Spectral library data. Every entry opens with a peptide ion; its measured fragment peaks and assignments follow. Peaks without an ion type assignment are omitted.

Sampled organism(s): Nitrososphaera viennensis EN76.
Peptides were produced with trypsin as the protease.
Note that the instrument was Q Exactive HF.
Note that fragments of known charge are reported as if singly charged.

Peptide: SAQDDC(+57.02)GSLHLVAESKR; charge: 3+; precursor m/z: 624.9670
```text
131.081;456 <a2>
159.076;253 <b2>
175.119;152 <y1>
390.245;78 <y3>
519.287;101 <y4>
590.326;307 <y5>
689.393;375 <y6>
802.477;297 <y7>
848.912;82 <y15-H2O^2+>
939.536;392 <y8>
1052.622;131 <y9>
1196.674;371 <y11>
1356.704;467 <y12>
1471.734;444 <y13>
1586.759;999 <y14>
1696.801;428 <y15-H2O>
1697.792;766 <y15-NH3>
1714.816;337 <y15>
```
Match confidence: 99%

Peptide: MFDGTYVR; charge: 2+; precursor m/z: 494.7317
```text
72.081;94 <imm. V>
74.060;65 <imm. T>
104.053;684 <imm. M>
120.081;219 <imm. F>
136.075;64 <imm. Y>
175.119;271 <y1>
251.121;827 <a2>
257.160;43 <y2-NH3>
279.115;54 <b2>
437.249;71 <y3>
538.296;55 <y4>
595.318;597 <y5>
692.333;78 <y6-H2O>
710.345;999 <y6>
857.414;443 <y7>
```
Match confidence: 99%

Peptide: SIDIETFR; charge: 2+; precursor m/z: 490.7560
```text
86.097;242 <imm. L/I>
120.081;34 <imm. F>
173.128;999 <a2>
175.119;67 <y1>
201.123;219 <b2>
229.118;33 <ID internal>
249.123;23 <TF internal>
305.160;22 <y2-NH3>
316.150;97 <b3>
322.187;19 <y2>
423.235;93 <y3>
552.277;178 <y4>
665.361;182 <y5>
762.375;22 <y6-H2O>
780.388;821 <y6>
```
Match confidence: 99%

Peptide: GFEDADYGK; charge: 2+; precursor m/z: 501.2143
```text
84.045;51 <imm. E-H2O>
84.081;187 <imm. K-NH3>
101.107;68 <imm. K>
102.055;73 <imm. E>
120.081;497 <imm. F>
129.102;327 <y1-H2O>
130.086;52 <y1-NH3>
136.076;116 <imm. Y>
147.113;237 <y1>
177.102;999 <a2>
204.134;188 <y2>
205.097;224 <b2>
302.098;52 <DAD internal>
367.197;282 <y3>
482.225;77 <y4>
553.261;166 <y5>
668.289;199 <y6>
779.319;132 <y7-H2O>
797.330;316 <y7>
```
Match confidence: 99%